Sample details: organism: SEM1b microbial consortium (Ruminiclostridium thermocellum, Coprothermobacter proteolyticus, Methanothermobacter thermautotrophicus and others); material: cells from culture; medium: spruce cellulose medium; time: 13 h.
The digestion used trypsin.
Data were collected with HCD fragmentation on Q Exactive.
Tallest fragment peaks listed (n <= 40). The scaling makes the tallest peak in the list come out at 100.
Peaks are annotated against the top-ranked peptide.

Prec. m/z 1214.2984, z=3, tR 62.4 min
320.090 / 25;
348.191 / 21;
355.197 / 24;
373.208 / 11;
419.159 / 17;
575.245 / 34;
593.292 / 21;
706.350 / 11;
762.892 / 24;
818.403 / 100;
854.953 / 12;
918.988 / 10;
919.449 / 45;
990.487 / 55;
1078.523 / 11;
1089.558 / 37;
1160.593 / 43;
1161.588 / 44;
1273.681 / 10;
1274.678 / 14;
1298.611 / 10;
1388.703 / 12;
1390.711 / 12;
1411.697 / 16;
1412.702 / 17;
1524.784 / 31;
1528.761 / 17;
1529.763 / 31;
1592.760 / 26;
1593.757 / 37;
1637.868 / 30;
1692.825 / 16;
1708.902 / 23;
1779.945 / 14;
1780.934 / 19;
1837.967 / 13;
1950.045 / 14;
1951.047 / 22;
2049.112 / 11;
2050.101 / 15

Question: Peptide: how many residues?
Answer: Length: 36 residues.

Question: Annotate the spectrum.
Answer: 818.40 -> y7, 990.49 -> y9, 919.45 -> y8, 1161.59 -> y11 isotope, 1160.59 -> y11, 1089.56 -> y10, 1593.76 -> y15 isotope, 575.25 -> PQGYE internal, 1524.78 -> b15, 1529.76 -> y15-64 isotope, 1637.87 -> b16, 1592.76 -> y15, 320.09 -> GM[Oxidation]D internal, 762.89 -> b15(2+), 355.20 -> y3-18, 1708.90 -> b17, 1951.05 -> b20 isotope, 348.19 -> b3, 593.29 -> y5, 1780.93 -> b18 isotope, 1528.76 -> y15-64, 1412.70 -> b14 isotope, 419.16 -> VGM[Oxidation]D internal, 1411.70 -> b14, 2050.10 -> b21 isotope, 1950.05 -> b20, 1274.68 -> y12 isotope, 1779.95 -> b18, 854.95 -> b17(2+), 1388.70 -> y13, 2049.11 -> b21, 373.21 -> y3, 706.35 -> b14(2+), 1273.68 -> y12, 918.99 -> b19(2+), 1298.61 -> b13

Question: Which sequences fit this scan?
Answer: LAYVGDGNNVAHSLLLAAGLVGM[Oxidation]DIAVATPQGYEPK - 99%

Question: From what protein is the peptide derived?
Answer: Ornithine carbamoyltransferase (argF, B5Y9F2, Coprothermobacter proteolyticus), residues 158 to 193.

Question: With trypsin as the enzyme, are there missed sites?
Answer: There are none.

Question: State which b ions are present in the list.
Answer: b3, b13, b14, b15, b16, b17, b18, b19, b20 and b21.

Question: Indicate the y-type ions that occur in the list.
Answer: y3, y5, y7, y8, y9, y10, y11, y12, y13 and y15.